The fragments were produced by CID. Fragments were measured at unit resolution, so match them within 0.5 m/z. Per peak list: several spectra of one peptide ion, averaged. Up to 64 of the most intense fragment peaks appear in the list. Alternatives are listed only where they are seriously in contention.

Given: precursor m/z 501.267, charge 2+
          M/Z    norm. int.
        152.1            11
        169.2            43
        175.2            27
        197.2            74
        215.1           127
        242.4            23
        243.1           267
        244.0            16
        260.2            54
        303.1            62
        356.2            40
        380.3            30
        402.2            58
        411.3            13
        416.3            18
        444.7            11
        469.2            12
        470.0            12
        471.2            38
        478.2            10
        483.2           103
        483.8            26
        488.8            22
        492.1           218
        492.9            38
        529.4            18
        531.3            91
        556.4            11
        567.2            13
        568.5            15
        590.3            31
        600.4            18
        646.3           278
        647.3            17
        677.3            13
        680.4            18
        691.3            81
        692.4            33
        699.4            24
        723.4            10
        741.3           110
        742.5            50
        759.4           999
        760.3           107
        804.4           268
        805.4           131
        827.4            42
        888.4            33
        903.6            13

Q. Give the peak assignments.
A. 175.2 y1+; 215.1 a2+; 243.1 b2+; 303.1 y2+; 356.2 b3+; 380.3 y6++; 402.2 y3+; 471.2 b4+; 492.1 precursor-H2O++; 531.3 y4+; 646.3 y5+; 647.3 y5+ isotope; 699.4 b6+; 741.3 y6-H2O+; 759.4 y6+; 760.3 y6+ isotope; 827.4 b7+; 888.4 y7+

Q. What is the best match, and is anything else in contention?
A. LELDEVQR (prob. 99%)

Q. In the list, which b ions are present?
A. b2, b3, b4, b6 and b7.

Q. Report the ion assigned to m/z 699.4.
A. m/z 699.4 is identified as b6+, representing the first 6 residues (LELDEV), charge 1+.